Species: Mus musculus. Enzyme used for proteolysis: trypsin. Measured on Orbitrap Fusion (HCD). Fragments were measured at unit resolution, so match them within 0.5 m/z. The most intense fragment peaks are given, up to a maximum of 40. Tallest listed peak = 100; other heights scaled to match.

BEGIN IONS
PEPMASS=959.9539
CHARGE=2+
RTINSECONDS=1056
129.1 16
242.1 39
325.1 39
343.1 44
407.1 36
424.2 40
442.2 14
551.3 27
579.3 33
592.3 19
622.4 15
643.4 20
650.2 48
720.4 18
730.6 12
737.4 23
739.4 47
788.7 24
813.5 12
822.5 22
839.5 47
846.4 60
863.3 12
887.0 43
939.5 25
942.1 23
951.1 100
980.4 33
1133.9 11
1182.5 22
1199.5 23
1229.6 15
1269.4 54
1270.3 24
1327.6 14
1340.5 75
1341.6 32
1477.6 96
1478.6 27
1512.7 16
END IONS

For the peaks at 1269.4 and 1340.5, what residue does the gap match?
A difference of 71.1 is observed; it matches alanine (A), residue mass 71.0.

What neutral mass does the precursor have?
The value is 1917.893 Da, the product of (m/z − 1.00728) and 2.

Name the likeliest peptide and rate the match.
LQTVHASSDMEQGKMEK
How sure: very high, 99%
Not ruled out: n/a

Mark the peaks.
[(407.1, "y3"), (592.3, "y5"), (980.4, "y8"), (1182.5, "y10"), (1269.4, "y11"), (1340.5, "y12"), (1477.6, "y13"), (739.4, "y13^2+"), (788.7, "y14^2+"), (839.5, "y15^2+"), (242.1, "b2"), (343.1, "b3"), (442.2, "b4"), (579.3, "b5"), (650.2, "b6"), (737.4, "b7"), (939.5, "b9"), (1199.5, "b11"), (1327.6, "b12"), (1512.7, "b14"), (822.5, "b15^2+"), (887.0, "b16^2+"), (129.1, "y1-18"), (325.1, "b3-18"), (424.2, "b4-18"), (551.3, "a5"), (622.4, "a6"), (720.4, "y6 or b7-17"), (951.1, "precursor-18^2+"), (1270.3, "y11 iso1"), (1341.6, "y12 iso1"), (1478.6, "y13 iso1")]

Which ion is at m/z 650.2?
m/z: 650.2 | Ion: b6 | Description: the first 6 residues (LQTVHA), charge 1+

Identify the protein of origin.
EH domain-binding protein 1 (Ehbp1, Q69ZW3), residues 728 to 744.

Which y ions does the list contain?
y3, y5, y8, y10, y11, y12, y13, y14 and y15.